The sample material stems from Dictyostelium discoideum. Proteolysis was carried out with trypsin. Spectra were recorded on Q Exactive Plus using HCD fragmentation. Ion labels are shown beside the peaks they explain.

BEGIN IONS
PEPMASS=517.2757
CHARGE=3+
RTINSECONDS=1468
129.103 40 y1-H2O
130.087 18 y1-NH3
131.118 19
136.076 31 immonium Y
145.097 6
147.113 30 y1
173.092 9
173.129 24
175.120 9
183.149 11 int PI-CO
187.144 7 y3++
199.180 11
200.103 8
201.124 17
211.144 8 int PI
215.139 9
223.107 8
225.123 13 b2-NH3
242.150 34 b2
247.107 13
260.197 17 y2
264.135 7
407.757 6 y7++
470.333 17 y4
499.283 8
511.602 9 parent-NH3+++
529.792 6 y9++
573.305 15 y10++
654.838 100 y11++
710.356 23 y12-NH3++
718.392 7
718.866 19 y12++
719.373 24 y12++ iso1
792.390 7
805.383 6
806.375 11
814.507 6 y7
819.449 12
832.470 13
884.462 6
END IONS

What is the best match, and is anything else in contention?
IQYSDESKEPIIK, secure

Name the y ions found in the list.
y1, y2, y3, y4, y7, y9, y10, y11 and y12.

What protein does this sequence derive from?
Golgi to ER traffic protein 4 homolog (DDB_G0281815, Q54TH4), residues 77 to 89.

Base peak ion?
m/z 654.838 = y11++; the last 11 residues (YSDESKEPIIK), charge 2+.

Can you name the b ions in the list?
b2.